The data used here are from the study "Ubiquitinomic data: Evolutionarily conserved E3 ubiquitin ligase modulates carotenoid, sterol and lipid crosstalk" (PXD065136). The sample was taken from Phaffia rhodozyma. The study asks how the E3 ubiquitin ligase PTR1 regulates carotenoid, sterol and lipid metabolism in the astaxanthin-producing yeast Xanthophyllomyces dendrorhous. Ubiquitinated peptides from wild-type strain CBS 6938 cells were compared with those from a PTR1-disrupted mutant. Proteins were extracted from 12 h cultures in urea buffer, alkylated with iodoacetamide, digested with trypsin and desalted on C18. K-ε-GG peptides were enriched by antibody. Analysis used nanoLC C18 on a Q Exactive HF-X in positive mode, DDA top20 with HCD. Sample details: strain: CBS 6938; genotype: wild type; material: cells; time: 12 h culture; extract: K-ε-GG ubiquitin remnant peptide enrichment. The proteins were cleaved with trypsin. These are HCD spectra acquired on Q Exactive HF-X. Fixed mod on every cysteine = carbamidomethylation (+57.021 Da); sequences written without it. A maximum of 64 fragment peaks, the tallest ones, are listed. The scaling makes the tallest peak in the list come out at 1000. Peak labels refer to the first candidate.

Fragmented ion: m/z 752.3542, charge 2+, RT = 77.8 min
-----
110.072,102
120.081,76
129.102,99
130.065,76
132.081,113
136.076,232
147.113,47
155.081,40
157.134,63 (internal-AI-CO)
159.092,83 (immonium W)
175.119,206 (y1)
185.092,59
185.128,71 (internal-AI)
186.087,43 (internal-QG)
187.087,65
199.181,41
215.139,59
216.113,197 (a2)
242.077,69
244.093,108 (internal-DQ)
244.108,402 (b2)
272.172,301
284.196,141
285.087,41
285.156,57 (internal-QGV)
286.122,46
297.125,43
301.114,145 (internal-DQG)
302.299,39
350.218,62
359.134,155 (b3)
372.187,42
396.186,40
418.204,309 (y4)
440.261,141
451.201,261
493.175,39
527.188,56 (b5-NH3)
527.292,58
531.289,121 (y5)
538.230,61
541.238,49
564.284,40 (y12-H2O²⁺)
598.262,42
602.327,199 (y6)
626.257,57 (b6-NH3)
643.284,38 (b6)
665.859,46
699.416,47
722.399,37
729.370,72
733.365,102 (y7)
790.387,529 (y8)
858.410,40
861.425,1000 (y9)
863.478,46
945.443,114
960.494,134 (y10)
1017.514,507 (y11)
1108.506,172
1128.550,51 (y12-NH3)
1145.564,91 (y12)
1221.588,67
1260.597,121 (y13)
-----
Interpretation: GWDQGVAGMAIGGER
Estimated probability: 99%
Explained intensity: 61%; Backbone bonds with an ion: 11 of 14; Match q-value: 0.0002; Taxon: Phaffia rhodozyma
Probably mixed in: GIIIYSEAMSPPAR/2 at m/z 752.89, with b3 284.196, y4 440.261, y5 527.292, y7 729.370, y8 858.410, y9 945.443, y10 1108.506, y11 1221.588